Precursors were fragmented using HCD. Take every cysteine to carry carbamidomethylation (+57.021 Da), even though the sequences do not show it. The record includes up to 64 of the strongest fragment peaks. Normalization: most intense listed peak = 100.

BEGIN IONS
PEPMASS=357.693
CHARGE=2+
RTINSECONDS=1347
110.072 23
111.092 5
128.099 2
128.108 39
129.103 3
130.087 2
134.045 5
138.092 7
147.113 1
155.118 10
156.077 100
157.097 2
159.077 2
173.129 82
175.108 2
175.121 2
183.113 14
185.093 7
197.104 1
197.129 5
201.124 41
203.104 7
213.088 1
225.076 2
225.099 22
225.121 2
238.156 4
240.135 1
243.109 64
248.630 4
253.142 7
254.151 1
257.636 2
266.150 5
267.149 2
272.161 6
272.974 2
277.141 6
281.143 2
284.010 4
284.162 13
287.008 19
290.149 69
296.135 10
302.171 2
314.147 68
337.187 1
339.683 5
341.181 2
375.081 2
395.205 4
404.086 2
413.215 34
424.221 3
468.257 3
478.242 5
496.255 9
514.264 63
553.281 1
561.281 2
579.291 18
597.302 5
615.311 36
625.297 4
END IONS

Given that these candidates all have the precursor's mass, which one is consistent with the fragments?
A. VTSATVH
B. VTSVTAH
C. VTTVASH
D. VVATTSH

Which one? C, VTTVASH. Matched b and y ions by option: 5 for A, 5 for B, 9 for C and 3 for D.

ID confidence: 99%
Fragment assignments:
110.07,imm. H
156.08,y1
159.08,int(AS)
173.13,a2
175.11,int(TT-CO)
183.11,b2-H2O
185.09,int(TT-H2O)
201.12,b2
203.10,int(TT)
225.10,y2-H2O
243.11,y2
248.63,y5-H2O²⁺
254.15,int(TVA-H2O)
257.64,y5²⁺
272.16,int(TVA)
284.16,b3-H2O
296.14,y3-H2O
302.17,b3
314.15,y3
395.21,y4-H2O
413.22,y4
496.26,y5-H2O
514.26,y5
597.30,y6-H2O
615.31,y6